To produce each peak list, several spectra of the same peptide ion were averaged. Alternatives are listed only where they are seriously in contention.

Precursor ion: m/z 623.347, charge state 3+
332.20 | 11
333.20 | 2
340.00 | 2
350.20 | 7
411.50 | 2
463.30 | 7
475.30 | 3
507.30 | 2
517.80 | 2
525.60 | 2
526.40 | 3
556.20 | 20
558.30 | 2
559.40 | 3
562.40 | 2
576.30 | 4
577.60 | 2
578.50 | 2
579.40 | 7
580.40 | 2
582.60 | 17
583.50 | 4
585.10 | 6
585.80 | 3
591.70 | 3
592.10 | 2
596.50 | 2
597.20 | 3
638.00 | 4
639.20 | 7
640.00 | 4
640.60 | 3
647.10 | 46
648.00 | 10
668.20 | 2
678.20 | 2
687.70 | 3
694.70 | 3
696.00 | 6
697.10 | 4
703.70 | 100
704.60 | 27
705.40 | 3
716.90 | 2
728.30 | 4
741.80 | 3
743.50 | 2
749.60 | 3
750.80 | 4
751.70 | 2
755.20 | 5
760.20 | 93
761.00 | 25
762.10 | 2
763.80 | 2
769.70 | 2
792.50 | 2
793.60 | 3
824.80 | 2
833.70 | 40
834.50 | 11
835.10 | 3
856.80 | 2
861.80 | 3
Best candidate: DSFLIEITRDVLRYK
Match confidence: confident, 99%
PTMs: none; Chemical formula: C85H138N22O25; Theoretical neutral mass: 1867.0203 Da; Cleavages seen: 7 of 14; Protein: 6-phosphogluconate dehydrogenase, decarboxylating (SPBC660.16, P78812); Protein positions: 232-246; Stretches of unproven order: D1-S2, I7-R9, D10-V11, L12-K15
Identified fragments:
y4: 579.40
y6: 793.60
y9(2+): 582.60
y10(2+): 647.10
y11(2+): 703.70
y12(2+): 760.20
y13(2+): 833.70
y13(3+): 556.20
b3: 350.20
b4: 463.30
b5: 576.30
b3-H2O: 332.20
y4 iso1: 580.40

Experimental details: Source species: Schizosaccharomyces pombe. Fragmented by CID. Fragment m/z values are accurate only to about 0.5.